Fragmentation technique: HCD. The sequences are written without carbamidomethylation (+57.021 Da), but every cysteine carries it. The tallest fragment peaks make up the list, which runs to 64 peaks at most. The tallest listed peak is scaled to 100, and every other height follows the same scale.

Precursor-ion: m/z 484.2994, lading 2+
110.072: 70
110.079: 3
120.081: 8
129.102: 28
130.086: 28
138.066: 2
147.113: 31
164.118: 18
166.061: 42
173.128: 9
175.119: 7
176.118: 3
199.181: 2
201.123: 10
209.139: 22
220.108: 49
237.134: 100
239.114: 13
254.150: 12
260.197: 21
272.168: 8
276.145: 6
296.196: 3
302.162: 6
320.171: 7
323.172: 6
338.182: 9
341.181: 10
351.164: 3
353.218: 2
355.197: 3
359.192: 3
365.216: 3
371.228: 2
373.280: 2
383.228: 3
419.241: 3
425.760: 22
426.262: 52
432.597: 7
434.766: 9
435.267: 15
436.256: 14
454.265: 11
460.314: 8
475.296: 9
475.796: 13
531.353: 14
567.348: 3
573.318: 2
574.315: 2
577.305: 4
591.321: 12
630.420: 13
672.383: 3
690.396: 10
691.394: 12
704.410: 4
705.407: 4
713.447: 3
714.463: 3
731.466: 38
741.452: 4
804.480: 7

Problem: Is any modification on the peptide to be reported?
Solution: No reportable modification.

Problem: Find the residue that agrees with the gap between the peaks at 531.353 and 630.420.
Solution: gap=99.067; residue=valine (V); residue mass=99.068

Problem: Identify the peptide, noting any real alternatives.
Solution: VHTVASLLK
Probability: 99%

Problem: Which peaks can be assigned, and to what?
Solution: {"147.113": "y1+", "260.197": "y2+", "373.280": "y3+", "460.314": "y4+", "531.353": "y5+", "630.420": "y6+", "731.466": "y7+", "434.766": "y8++", "237.134": "b2+", "338.182": "b3+", "129.102": "y1-H2O+", "130.086": "y1-NH3+", "425.760": "y8-H2O++", "320.171": "b3-H2O+", "419.241": "b4-H2O+", "577.305": "b6-H2O+", "690.396": "b7-H2O+", "209.139": "a2+", "475.296": "p-H2O++", "173.128": "int. TV-CO", "201.123": "int. TV", "239.114": "int. HT", "359.192": "int. TVAS", "371.228": "int. VASL", "110.072": "imm H"}